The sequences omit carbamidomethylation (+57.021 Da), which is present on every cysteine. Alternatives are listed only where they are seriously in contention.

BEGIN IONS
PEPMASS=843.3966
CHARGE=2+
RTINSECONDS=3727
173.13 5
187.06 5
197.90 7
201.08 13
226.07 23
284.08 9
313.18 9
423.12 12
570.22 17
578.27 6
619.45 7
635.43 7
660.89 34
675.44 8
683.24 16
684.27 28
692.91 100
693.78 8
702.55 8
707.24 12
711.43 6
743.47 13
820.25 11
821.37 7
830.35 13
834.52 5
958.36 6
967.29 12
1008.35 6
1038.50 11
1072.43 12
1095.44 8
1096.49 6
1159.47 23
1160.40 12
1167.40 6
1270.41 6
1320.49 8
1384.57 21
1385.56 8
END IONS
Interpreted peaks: 423.12 y(3); 570.22 y(4); 683.24 y(5); 830.35 y(6); 958.36 y(7); 1072.43 y(8); 1159.47 y(9); 1384.57 y(11); 692.91 y(11)^2+; 743.47 y(12)^2+; 201.08 b(2); 1270.41 y(10)-NH3; 635.43 y(10)-H2O^2+; 284.08 b(3)-H2O; 173.13 a(2); 834.52 parent-H2O^2+; 1160.40 y(9) M+1; 1385.56 y(11) M+1
Match: EATPQSNQFLFM[Oxidation]EK, 99%
PTMs: oxidation on M12 | Calculated monoisotopic mass: 1684.7767 Da | Precursor error: +1.2 ppm | Backbone bonds with an ion: 9 of 13 | Protein match: Metallo-beta-lactamase domain protein (HMPREF0389_00954, D6GQH9) | Location: 143-156 | Species: Filifactor alocis | Observed mass: 1684.779 Da

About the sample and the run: Source species: Filifactor alocis. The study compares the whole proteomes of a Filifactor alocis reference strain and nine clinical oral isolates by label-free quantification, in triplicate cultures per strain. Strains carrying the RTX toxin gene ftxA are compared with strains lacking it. Conditions of this sample: material: cells; medium: fastidious anaerobe agar; time: 3 days; extract: tryptic digest (PreOmics iST). Proteolysis: trypsin. The mass spectrometer used was Orbitrap Fusion, with HCD as the fragmentation method. MS2 resolution: low (0.5 m/z tolerance).